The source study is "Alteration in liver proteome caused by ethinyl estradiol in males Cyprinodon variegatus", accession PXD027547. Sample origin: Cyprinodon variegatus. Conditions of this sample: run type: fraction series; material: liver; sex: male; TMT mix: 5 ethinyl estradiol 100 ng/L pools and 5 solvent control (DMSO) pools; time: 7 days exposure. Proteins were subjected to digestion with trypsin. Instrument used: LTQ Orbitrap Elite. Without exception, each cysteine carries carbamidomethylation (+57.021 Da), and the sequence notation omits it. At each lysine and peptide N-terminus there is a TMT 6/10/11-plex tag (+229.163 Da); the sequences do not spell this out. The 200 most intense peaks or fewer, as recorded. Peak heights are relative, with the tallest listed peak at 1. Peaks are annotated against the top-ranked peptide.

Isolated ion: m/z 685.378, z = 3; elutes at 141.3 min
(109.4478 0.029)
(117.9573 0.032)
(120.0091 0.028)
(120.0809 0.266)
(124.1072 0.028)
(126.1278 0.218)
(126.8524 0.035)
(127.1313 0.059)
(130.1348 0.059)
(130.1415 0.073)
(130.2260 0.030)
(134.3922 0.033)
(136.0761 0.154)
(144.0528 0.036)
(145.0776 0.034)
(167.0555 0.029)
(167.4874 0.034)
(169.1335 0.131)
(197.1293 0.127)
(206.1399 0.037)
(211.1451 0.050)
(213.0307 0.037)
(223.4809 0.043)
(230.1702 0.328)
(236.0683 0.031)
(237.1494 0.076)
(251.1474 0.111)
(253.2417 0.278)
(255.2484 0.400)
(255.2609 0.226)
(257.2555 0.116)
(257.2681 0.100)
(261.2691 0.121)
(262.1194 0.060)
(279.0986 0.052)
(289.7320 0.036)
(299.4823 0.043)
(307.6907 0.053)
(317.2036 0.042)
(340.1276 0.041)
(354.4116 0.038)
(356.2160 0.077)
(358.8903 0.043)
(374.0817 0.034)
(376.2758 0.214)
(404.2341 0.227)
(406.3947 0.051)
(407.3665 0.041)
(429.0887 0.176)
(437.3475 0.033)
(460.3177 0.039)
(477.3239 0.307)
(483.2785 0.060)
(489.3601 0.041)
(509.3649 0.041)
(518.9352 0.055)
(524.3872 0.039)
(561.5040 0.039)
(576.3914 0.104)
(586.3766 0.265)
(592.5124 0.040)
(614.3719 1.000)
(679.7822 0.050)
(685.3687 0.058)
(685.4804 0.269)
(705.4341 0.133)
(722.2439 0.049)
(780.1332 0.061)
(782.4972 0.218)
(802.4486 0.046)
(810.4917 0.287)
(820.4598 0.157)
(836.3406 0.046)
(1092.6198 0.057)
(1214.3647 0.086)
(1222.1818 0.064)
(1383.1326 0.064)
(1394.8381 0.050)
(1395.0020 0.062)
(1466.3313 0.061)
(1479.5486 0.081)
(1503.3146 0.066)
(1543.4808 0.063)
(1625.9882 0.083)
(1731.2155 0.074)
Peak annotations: [(376.2758, "y(1) +K"), (477.3239, "y(2) +T"), (576.3914, "y(3) +V"), (705.4341, "y(4) +E"), (820.4598, "y(5) +D"), (317.2036, "b(1) +S"), (404.2341, "b(2) +S"), (614.3719, "b(4) +PL"), (810.4917, "b(6) +PV"), (802.4486, "y(5)-H2O"), (483.2785, "b(3)-H2O"), (586.3766, "a(4)"), (782.4972, "a(6)"), (120.0809, "imm. F"), (136.0761, "imm. Y"), (230.1702, "whole tag"), (126.1278, "reporter ion"), (127.1313, "reporter ion"), (130.1348, "reporter ion"), (130.1415, "reporter ion")]
Best match: SSPLPVFNYDEVTK (99%)
Intensity explained: 48%; Backbone bonds with an ion: 9 of 13; Taxon: Cyprinodon variegatus; Observed mass: 2053.112 Da; Order taken from the database: P3-L4, P5-V6, F7-Y9